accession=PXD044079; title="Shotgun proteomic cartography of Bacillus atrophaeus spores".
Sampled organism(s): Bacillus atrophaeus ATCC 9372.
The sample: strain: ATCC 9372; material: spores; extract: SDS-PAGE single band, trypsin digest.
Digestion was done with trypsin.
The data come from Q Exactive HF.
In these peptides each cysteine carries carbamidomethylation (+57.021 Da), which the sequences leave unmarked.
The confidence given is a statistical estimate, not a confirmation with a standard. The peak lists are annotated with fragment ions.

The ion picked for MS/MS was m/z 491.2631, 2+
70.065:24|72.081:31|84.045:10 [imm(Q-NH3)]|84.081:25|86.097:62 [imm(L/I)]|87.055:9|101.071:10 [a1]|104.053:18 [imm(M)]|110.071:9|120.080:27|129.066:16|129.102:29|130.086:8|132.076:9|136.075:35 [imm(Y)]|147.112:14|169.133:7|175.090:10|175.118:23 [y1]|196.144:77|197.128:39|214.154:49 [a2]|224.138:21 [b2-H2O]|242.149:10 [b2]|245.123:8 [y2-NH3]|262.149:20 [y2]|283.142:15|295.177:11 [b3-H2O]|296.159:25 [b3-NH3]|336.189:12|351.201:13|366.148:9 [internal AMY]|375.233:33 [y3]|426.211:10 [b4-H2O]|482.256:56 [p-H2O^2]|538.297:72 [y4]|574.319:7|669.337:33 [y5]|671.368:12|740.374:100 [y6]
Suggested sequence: QIAMYLSR
Confidence: very high, 99%
Next best: none
Mods: none
Chemical formula: C43H72N12O12S
Mass error: +0.3 ppm
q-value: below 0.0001
From protein: Chromosomal replication initiator protein DnaA (dnaA, A0ABM5M3N5)
Location: 388-395
Species: Bacillus atrophaeus
Measured neutral mass: 980.512 Da
Stretches of unproven order: Q1-I2